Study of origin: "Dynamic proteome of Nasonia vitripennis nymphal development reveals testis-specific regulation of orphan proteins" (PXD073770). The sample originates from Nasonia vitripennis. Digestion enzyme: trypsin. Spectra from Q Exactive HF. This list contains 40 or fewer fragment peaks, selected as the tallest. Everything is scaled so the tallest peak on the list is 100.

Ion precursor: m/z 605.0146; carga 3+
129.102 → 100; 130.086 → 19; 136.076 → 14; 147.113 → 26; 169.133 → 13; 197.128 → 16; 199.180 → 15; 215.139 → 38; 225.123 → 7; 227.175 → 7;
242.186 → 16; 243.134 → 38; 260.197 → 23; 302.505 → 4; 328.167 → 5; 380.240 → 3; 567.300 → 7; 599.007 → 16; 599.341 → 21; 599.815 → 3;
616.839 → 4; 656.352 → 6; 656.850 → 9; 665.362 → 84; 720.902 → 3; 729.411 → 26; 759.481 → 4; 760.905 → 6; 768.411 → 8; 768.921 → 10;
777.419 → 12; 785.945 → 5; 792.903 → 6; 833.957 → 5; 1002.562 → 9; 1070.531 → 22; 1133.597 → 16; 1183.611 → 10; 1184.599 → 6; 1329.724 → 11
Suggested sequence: ELIKPVMNELRTELK
Assignment confidence: near certain, 99%
PTMs: none
Chemical formula: C80H141N21O24S
Precursor mass error: +2.2 ppm
Source protein: Apolipophorins (100120378, A0A7M7G5E8)
Taxon: Nasonia vitripennis
Order not fixed by the main ion series: E1-L2, N8-E9, L10-E13
Annotated peaks:
y1-H2O 129.102
y1-NH3 130.086
y1 147.113
int. PV-CO 169.133
int. PV 197.128
int. LI-CO 199.180
a2 215.139
b2-H2O 225.123
int. LI 227.175
y2-H2O 242.186
b2 243.134
y2 260.197
int. PVM 328.167
y6++ 380.240
y9++ 567.300
precursor-H2O+++ 599.007
precursor-NH3+++ 599.341
y10++ 616.839
y11-H2O++ 656.352
y11-NH3++ 656.850
y11++ 665.362
y12-NH3++ 720.902
y12++ 729.411
y6 759.481
b13-H2O++ 768.411
b13++ 777.419
y13++ 785.945
b14++ 833.957
y8 1002.562
y9 1133.597
y11 1329.724